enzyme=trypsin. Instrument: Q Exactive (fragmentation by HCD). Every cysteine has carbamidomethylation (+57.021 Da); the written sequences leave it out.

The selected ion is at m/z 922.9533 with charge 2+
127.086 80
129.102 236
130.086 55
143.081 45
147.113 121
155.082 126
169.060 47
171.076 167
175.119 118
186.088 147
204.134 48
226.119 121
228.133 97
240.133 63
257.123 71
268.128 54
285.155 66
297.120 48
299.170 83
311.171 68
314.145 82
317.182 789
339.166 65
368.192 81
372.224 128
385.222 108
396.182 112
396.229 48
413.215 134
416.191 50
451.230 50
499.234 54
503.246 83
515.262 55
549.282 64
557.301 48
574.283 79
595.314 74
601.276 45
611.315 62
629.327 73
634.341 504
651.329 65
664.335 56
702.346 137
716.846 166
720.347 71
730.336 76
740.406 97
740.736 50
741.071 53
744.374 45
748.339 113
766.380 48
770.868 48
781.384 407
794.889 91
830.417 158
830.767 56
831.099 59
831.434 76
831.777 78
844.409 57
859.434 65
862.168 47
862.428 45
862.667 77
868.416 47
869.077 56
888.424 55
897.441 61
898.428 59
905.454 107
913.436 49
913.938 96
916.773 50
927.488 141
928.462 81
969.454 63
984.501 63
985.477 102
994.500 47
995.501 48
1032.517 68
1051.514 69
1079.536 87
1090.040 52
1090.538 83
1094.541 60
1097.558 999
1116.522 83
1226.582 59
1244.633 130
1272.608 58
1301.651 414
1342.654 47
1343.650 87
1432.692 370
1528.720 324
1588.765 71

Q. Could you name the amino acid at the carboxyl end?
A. Lysine, i.e. K.

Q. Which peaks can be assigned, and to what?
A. 127.086 -> int GP-CO | 129.102 -> y1-H2O | 130.086 -> y1-NH3 | 143.081 -> int AA | 147.113 -> y1 | 155.082 -> int GP | 169.060 -> b2-NH3 | 171.076 -> int P(ox)G | 186.088 -> b2 | 204.134 -> y2 | 228.133 -> int AGV | 257.123 -> b3 | 268.128 -> int P(ox)GP | 297.120 -> b4-NH3 | 299.170 -> y3-H2O | 314.145 -> b4 | 317.182 -> y3 | 385.222 -> a5 | 396.182 -> b5-NH3 | 413.215 -> b5 | 503.246 -> y5 | 549.282 -> y12++ | 574.283 -> y6 | 601.276 -> b7 | 651.329 -> y14++ | 702.346 -> y8 | 716.846 -> y15++ | 720.347 -> a8 | 730.336 -> b8-H2O | 748.339 -> b8 | 766.380 -> y16++ | 794.889 -> y17++ | 830.417 -> y18++ | 913.938 -> precursor-H2O++ | 927.488 -> y10 | 984.501 -> y11 | 1079.536 -> y12-H2O | 1097.558 -> y12 | 1244.633 -> y13 | 1301.651 -> y14 | 1342.654 -> b15 | 1432.692 -> y15 | 1528.720 -> b17 | 1588.765 -> y17

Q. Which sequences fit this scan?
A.
1) GQAGVMGFP(ox)GPKGAAGEP(ox)GK (probable, 90%)